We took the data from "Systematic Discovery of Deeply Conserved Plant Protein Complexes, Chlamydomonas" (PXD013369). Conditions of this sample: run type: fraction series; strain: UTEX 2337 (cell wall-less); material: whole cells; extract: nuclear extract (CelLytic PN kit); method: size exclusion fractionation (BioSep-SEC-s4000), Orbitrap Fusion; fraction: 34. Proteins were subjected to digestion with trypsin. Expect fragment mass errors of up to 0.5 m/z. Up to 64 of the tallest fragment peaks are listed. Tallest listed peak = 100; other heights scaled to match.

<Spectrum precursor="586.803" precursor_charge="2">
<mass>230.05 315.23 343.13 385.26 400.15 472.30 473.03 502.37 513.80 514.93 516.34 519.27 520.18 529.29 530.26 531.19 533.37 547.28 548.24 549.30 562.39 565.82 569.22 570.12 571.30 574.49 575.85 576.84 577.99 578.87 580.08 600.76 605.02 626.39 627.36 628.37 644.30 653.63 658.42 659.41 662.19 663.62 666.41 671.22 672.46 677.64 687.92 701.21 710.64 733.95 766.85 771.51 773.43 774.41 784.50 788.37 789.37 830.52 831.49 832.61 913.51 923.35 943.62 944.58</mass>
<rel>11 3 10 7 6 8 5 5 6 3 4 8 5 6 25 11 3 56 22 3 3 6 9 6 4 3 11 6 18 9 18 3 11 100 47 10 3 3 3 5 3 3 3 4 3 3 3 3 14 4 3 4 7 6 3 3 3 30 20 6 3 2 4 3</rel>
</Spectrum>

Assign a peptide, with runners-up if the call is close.
1. DNIGFPGSPLR (confident, 99%)

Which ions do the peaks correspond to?
mz,ion
385.26,y3 +PLR
472.30,y4 +S
626.39,y6 +PG
773.43,y7 +F
830.52,y8 +G
943.62,y9 +I
230.05,b2 +DN
343.13,b3 +I
400.15,b4 +G
547.28,b5 +F
644.30,b6 +P
788.37,b8 +GS
530.26,b5-NH3
315.23,a3
519.27,a5
577.99,p-H2O^2+
531.19,b5-NH3 M+1
548.24,b5 M+1
627.36,y6 M+1
831.49,y8 M+1

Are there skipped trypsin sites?
It has none.